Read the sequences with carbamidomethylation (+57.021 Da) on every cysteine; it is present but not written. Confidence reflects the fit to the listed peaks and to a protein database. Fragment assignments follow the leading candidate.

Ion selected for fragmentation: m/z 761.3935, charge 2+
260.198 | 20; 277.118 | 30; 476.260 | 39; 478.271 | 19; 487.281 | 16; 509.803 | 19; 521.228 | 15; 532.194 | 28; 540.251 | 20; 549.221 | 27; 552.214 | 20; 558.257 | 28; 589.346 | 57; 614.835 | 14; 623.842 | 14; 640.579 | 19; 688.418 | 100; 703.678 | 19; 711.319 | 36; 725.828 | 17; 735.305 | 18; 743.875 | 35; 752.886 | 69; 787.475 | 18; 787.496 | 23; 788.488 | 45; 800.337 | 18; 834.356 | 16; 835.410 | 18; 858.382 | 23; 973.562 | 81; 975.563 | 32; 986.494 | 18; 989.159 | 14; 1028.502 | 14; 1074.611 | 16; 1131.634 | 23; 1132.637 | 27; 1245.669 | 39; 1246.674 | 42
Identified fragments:
260.198 → y2
476.260 → y4
589.346 → y5
688.418 → y6
787.496 → y7
973.562 → y8
487.281 → y8++
1074.611 → y9
1131.634 → y10
1245.669 → y11
277.118 → b2
549.221 → b5
735.305 → b6
834.356 → b7
478.271 → y8-H2O++
614.835 → y11-NH3++
532.194 → b5-NH3
1028.502 → b9-H2O
521.228 → a5
752.886 → precursor-NH3++
1132.637 → y10 M+1
1246.674 → y11 M+1
Best match: FENGTWVVLTDLK (confident, 99%)
Chemical formula: C71H108N16O21
Theoretical neutral mass: 1520.7875 Da
Matched intensity: 64%
Cleavages seen: 9 of 12
Precursor neutral mass: 1520.772 Da
Order not fixed by the main ion series: F1-E2, T10-D11, L12-K13

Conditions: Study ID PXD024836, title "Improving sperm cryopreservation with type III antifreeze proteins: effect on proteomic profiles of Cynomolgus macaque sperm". Experimental condition: organism: Macaca fascicularis; material: sperm. Proteins were digested with trypsin. Instrument: timsTOF Pro.